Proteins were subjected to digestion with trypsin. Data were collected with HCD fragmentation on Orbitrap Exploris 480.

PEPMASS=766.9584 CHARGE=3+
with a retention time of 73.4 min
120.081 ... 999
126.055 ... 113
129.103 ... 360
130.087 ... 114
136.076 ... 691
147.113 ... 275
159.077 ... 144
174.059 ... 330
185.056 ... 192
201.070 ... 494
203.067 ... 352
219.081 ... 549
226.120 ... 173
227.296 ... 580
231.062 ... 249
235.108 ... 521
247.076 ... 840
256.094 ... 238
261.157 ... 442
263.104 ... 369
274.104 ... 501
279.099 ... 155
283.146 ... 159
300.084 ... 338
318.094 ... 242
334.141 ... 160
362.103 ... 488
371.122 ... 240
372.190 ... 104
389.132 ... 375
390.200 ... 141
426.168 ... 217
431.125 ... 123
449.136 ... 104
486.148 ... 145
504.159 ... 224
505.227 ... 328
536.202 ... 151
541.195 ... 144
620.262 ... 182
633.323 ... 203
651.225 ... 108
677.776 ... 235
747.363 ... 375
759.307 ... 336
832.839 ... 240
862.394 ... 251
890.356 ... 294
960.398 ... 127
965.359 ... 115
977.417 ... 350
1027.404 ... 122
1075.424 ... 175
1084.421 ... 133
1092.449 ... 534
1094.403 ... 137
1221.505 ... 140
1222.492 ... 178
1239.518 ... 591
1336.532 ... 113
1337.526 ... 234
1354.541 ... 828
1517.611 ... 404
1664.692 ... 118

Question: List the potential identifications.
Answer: MDDSADFYDFDDDNKDENK
Conf.: secure, 99%

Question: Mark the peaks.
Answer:
mz,ion
120.081,immonium F
129.103,y1-H2O
130.087,y1-NH3
136.076,immonium Y
147.113,y1
159.077,int. SA
185.056,int. DS-H2O
203.067,int. DS
219.081,a2
231.062,int. DD
235.108,int. DF-CO
247.076,b2
256.094,int. DSA-H2O
261.157,y2
263.104,int. DF
274.104,int. DSA
279.099,int. YD
300.084,int. DDS-H2O
318.094,int. DDS
334.141,int. ADF
362.103,b3
372.190,y3-H2O
389.132,int. DDSA
390.200,y3
426.168,int. DFY
431.125,b4-H2O
449.136,b4
505.227,y4
541.195,int. DFYD
620.262,y10++
633.323,y5
677.776,y11++
747.363,y6
759.307,y12++
832.839,y13++
862.394,y7
890.356,y14++
960.398,y8-NH3
977.417,y8
1075.424,y9-NH3
1084.421,y18++
1092.449,y9
1221.505,y10-H2O
1222.492,y10-NH3
1239.518,y10
1336.532,y11-H2O
1337.526,y11-NH3
1354.541,y11
1517.611,y12
1664.692,y13

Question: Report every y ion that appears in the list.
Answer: y1, y2, y3, y4, y5, y6, y7, y8, y9, y10, y11, y12, y13, y14 and y18.

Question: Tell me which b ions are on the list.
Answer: b2, b3 and b4.